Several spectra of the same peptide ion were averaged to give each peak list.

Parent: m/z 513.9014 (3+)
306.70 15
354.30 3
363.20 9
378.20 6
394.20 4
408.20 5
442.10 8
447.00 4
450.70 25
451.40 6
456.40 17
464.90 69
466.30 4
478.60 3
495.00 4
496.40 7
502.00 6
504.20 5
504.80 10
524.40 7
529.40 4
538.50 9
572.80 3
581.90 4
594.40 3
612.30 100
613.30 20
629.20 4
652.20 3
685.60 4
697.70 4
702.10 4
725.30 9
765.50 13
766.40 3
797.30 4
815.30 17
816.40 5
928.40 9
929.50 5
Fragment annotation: 378.20 y3 | 612.30 y5 | 306.70 y5++ | 725.30 y6 | 363.20 y6++ | 815.30 b7 | 408.20 b7++ | 928.40 b8 | 464.90 b8++ | 538.50 b9++ | 581.90 b10++ | 797.30 b7-H2O | 613.30 y5 M+1 | 816.40 b7 M+1 | 929.50 b8 M+1
Ranked matches:
1) YNHDGDLLFSC(+57.02)AK 99%
Calculated monoisotopic mass: 1538.6824 Da
Protein: Eukaryotic translation initiation factor 3 subunit I (sum1, P79083)
Residues: 18-30

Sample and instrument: Sample organism: Schizosaccharomyces pombe. Peptide fragmentation: CID. Fragments were measured at unit resolution, so match them within 0.5 m/z.